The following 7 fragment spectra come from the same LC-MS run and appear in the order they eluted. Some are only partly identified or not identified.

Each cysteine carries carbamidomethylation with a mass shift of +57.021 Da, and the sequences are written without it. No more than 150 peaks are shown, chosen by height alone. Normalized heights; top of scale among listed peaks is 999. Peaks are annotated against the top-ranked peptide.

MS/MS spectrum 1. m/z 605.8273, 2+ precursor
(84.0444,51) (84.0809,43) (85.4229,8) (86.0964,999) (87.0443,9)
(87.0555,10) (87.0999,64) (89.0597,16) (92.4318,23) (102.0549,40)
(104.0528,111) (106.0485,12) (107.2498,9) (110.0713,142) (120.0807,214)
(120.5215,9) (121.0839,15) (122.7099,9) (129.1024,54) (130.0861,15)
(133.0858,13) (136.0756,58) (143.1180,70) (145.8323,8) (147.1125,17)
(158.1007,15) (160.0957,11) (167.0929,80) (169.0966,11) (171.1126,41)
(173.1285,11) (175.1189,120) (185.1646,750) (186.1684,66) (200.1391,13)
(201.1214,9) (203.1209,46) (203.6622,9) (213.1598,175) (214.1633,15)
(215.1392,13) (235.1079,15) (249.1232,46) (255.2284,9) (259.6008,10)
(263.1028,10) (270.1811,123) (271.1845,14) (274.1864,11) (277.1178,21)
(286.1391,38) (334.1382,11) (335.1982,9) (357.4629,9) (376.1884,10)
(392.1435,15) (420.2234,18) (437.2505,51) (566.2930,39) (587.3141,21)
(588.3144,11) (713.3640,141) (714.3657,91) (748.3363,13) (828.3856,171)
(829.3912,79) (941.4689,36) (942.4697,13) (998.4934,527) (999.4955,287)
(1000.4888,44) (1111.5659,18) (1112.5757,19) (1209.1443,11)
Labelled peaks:
y1 +R: 175.1189
y2 +V: 274.1864
y3 +Y: 437.2505
y4 +E: 566.2930
y5 +F: 713.3640
y6 +D: 828.3856
y7 +L: 941.4689
y8 +G: 998.4934
b2 +VI: 213.1598
b3 +G: 270.1811
y3-17: 420.2234
a2: 185.1646
internal IG-28: 143.1180
internal IG: 171.1126
internal DF-28: 235.1079
internal FE-28: 249.1232
internal DF: 263.1028
internal FE: 277.1178
internal GLD: 286.1391
internal LDF: 376.1884
internal DFE: 392.1435
Imm-E-18: 84.0444
Imm-L/I: 86.0964
Imm-E: 102.0549
Imm-F: 120.0807
Imm-Y: 136.0756
Imm-L/I M+1: 87.0999
Imm-F M+1: 121.0839
a2 M+1: 186.1684
b2 M+1: 214.1633
b3 M+1: 271.1845
y5 M+1: 714.3657
y6 M+1: 829.3912
y7 M+1: 942.4697
y8 M+1: 999.4955
y8 M+2: 1000.4888
Sequence: VIGLDFEYVR, almost certain, 99%
Modifications: none | Mass error: +0.6 ppm

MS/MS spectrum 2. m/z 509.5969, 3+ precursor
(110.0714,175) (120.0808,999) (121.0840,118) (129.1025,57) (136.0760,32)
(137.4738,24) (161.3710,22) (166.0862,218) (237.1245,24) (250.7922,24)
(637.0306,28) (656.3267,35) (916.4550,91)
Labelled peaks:
y1 +F: 166.0862
y2 +A: 237.1245
b8: 916.4550
b6-18: 656.3267
Imm-H: 110.0714
Imm-F: 120.0808
Imm-F M+1: 121.0840
Sequence: HHQIGTLELNFAF, highly likely, 90%
Modifications: none | Mass error: +0.7 ppm

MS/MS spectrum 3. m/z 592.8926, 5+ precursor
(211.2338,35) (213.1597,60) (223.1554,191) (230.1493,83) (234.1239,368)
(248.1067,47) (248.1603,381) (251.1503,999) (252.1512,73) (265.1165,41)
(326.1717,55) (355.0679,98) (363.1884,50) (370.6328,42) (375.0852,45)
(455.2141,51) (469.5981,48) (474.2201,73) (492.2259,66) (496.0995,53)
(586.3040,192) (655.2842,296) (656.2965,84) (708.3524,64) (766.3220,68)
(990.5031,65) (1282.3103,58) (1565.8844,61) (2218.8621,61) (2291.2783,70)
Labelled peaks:
y2 +TK: 248.1603
y3 +D: 363.1884
y4 +E: 492.2259
y5 +Y: 655.2842
b2 +LH: 251.1503
y2-18: 230.1493
y4-18: 474.2201
y6-17: 766.3220
a2: 223.1554
internal PID: 326.1717
internal PIDE: 455.2141
b2 M+1: 252.1512
y5 M+1: 656.2965
Sequence: LHPIDESLIKEEVTHSWYQYEDTK, about even, 60%

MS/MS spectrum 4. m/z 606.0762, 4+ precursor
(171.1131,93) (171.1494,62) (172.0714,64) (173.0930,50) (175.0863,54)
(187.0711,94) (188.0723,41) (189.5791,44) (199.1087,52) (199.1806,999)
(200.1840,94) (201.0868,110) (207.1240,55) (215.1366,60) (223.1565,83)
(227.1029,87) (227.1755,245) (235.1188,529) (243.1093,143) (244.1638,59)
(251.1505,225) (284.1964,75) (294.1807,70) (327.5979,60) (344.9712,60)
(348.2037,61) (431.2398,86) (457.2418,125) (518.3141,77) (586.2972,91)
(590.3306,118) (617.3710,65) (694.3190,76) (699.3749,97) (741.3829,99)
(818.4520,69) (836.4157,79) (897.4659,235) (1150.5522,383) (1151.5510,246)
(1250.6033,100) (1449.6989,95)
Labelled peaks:
y2 +FK: 294.1807
y3 +Y: 457.2418
y5 +LE: 699.3749
y9: 1150.5522
y12 +AEV: 1449.6989
b2 +LI: 227.1755
b5 +EPH: 590.3306
a2: 199.1806
internal AV: 171.1131
internal AE-28: 173.0930
internal GE: 187.0711
internal EP-28: 199.1087
internal AE: 201.0868
internal PH-28: 207.1240
internal HL-28: 223.1565
internal EP: 227.1029
internal PH: 235.1188
internal HL: 251.1505
internal LAV: 284.1964
internal PHL: 348.2037
internal PHLAV: 518.3141
internal PHLAVV: 617.3710
a2 M+1: 200.1840
y9 M+1: 1151.5510
Sequence: LIEPHLAVVAEVGEQHLEYFK, highly likely, 90%
Modifications: none | Mass error: +0.7 ppm

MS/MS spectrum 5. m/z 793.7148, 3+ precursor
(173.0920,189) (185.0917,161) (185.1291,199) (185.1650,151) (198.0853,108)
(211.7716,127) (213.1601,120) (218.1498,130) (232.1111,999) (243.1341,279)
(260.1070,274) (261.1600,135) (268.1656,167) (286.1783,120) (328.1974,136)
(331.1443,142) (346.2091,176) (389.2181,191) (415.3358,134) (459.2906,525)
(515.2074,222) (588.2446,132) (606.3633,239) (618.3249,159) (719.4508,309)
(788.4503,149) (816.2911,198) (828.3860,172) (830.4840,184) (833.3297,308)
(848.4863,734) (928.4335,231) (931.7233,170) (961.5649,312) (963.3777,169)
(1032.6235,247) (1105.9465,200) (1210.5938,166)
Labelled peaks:
y2 +AK: 218.1498
y3 +Q: 346.2091
y4 +L: 459.2906
y5 +F: 606.3633
y6 +L: 719.4508
y7 +E: 848.4863
y8 +I: 961.5649
y9 +A: 1032.6235
b2 +CV: 260.1070
b3 +A: 331.1443
b6 +EGA: 588.2446
b8 +NM: 833.3297
y3-18: 328.1974
y7-18: 830.4840
b8-17: 816.2911
a2: 232.1111
internal PS: 185.0917
internal AI: 185.1291
internal IE: 243.1341
internal LF: 261.1600
internal FLQ: 389.2181
internal PSSNE: 515.2074
Sequence: CVAEGANMPSSNEAIELFLQAK, almost certain, 99%
Modifications: only the fixed ones | Mass error: -0.9 ppm | Protein: NADP-specific glutamate dehydrogenase (gdhA, Q9ZKD8) | Species: Helicobacter pylori

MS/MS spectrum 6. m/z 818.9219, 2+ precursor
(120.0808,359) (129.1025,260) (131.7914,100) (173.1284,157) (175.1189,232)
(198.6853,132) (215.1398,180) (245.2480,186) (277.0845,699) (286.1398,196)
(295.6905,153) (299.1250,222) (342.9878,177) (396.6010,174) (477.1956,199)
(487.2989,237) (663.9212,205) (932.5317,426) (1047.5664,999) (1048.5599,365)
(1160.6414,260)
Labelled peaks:
y1 +R: 175.1189
y4 +QAI: 487.2989
y8: 932.5317
y9 +D: 1047.5664
y10 +L: 1160.6414
b2 +M[+15.9949]E: 277.0845
Imm-F: 120.0808
y9 M+1: 1048.5599
Sequence: M[+15.9949]ESLLDAFNIQAIR, highly likely, 90%
Modifications: oxidation on M1 | Mass error: +0.1 ppm

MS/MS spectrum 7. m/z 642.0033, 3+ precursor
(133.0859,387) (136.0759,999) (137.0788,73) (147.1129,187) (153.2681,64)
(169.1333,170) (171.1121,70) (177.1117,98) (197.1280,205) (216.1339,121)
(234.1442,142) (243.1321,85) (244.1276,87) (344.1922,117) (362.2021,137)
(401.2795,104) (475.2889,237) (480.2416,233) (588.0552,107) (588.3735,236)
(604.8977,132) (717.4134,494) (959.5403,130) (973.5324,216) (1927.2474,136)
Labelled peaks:
y1 +K: 147.1129
y2 +S: 234.1442
y3 +Q: 362.2021
y4 +L: 475.2889
y5 +I: 588.3735
y6 +E: 717.4134
y8 +EL: 959.5403
y2-18: 216.1339
y3-18: 344.1922
internal PV-28: 169.1333
internal PV: 197.1280
internal EL: 243.1321
Imm-Y: 136.0759
Imm-Y M+1: 137.0788
Sequence: EAYPVLYEELEILQSK, highly likely, 90%
Modifications: none | Mass error: +0.2 ppm

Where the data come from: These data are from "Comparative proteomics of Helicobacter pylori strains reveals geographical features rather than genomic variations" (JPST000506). Sample conditions: organism: Helicobacter pylori. Digestion was done with trypsin.